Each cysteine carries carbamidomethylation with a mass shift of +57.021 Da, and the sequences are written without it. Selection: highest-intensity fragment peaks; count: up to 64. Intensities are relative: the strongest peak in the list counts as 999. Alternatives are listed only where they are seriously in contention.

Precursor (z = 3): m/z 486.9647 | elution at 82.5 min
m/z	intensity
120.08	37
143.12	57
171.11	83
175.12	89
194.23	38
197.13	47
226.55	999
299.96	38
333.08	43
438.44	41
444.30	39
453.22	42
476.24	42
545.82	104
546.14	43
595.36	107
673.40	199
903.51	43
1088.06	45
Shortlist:
1) IGVVGLTLFDLRR (0.99)
Formula: C67H115N19O17
Calculated mass: 1457.8718 Da
Mass error: +0.3 ppm
Share of listed intensity explained: 35%
Bond coverage: 6 of 12
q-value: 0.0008
Measured neutral mass: 1457.872 Da
Order not shown by the fragments: G5-D10, L11-R12
Assignments:
175.12	y1
444.30	y3
545.82	y9^2+
595.36	y10^2+
673.40	y12^2+
171.11	b2
903.51	y7-NH3
143.12	a2
120.08	imm(F)

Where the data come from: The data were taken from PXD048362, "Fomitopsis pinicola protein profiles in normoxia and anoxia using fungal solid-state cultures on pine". Organism: Fomitopsis pinicola. Cleaved with trypsin. The mass spectrometer was Orbitrap Exploris 480.